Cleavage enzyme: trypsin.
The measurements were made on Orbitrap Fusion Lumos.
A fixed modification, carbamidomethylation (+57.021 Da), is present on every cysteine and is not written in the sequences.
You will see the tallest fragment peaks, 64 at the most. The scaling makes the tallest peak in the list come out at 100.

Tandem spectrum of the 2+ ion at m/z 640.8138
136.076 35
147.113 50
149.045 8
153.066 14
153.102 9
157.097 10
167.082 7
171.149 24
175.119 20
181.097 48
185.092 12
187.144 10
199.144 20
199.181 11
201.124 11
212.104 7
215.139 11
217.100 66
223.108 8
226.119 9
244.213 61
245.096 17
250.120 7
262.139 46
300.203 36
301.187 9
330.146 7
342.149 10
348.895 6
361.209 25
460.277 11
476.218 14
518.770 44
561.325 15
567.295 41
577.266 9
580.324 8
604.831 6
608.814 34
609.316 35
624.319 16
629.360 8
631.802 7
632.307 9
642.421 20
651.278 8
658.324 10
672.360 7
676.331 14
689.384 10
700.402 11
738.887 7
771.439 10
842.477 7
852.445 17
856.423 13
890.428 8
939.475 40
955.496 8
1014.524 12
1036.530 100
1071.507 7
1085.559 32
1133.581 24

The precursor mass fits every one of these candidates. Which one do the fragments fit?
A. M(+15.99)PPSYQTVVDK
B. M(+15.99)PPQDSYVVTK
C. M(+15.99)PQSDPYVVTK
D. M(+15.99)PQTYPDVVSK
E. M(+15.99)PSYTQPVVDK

Answer: A
Ion matches (b and y): 14 for A, 8 for B, 6 for C, 6 for D and 9 for E.

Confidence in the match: almost certain, 99%
Interpreted peaks:
| m/z | ion |
|---|---|
| 147.113 | y1+ |
| 262.139 | y2+ |
| 361.209 | y3+ |
| 460.277 | y4+ |
| 561.325 | y5+ |
| 689.384 | y6+ |
| 852.445 | y7+ |
| 939.475 | y8+ |
| 1036.530 | y9+ |
| 518.770 | y9++ |
| 1133.581 | y10+ |
| 567.295 | y10++ |
| 245.096 | b2+ |
| 342.149 | b3+ |
| 672.360 | y6-NH3+ |
| 181.097 | b2-CH4SO+ |
| 856.423 | b8-CH4SO+ |
| 955.496 | b9-CH4SO+ |
| 217.100 | a2+ |
| 608.814 | precursor-CH4SO++ |
| 631.802 | precursor-H2O++ |
| 157.097 | int PS-CO |
| 167.082 | int PS-H2O |
| 171.149 | int VV-CO |
| 185.092 | int PS |
| 199.144 | int VV |
| 201.124 | int TV |
| 476.218 | int PSYQ |
| 577.266 | int PSYQT |
| 676.331 | int PSYQTV |
| 136.076 | imm(Y) |
| 609.316 | precursor-CH4SO++ iso1 |
| 632.307 | precursor-H2O++ iso1 |